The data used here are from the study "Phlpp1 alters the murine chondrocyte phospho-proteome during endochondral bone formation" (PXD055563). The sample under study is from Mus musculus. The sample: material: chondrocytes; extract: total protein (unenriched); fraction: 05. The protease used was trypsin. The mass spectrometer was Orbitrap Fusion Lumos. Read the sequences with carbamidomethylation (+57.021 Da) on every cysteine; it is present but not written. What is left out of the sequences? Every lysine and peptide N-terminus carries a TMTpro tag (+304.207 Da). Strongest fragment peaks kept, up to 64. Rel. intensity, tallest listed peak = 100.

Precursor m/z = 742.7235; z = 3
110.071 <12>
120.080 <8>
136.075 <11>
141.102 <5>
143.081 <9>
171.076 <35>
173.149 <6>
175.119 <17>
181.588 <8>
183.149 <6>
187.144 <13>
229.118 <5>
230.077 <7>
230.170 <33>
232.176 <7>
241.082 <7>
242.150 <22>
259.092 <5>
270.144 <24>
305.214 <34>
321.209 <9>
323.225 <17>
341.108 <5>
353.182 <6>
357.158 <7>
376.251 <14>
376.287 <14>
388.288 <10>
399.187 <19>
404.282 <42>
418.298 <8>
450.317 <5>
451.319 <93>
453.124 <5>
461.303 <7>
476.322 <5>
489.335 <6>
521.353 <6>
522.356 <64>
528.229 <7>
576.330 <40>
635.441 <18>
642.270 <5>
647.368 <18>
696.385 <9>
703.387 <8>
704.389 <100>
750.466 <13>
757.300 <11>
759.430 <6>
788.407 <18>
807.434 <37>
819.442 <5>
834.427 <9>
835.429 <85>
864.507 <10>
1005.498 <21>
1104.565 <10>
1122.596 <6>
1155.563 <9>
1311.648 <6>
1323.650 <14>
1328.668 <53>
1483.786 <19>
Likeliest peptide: VGDAGMP(ox)GVEENDLAK (confidence 0.70); or VGDAGM(ox)PGVEENDLAK (confidence 0.30)
The peaks do not settle the modification site.
Protein match: Protein GOLM2 (Golm2, Q6P2L7)
Fragment assignments, taking the likeliest candidate: 451.319 (y1); 522.356 (y2); 635.441 (y3); 750.466 (y4); 864.507 (y5); 1122.596 (y7); 404.282 (b1); 461.303 (b2); 576.330 (b3); 647.368 (b4); 704.389 (b5); 835.429 (b6); 1005.498 (b8); 1104.565 (b9); 376.287 (a1); 807.434 (a6); 143.081 (int(P(ox)G-CO)); 171.076 (int(P(ox)G)); 229.118 (int(VE)); 230.077 (int(ND)); 241.082 (int(EE-H2O)); 259.092 (int(EE)); 270.144 (int(P(ox)GV)); 399.187 (int(P(ox)GVE)); 528.229 (int(P(ox)GVEE)); 642.270 (int(P(ox)GVEEN)); 305.214 (tag ion)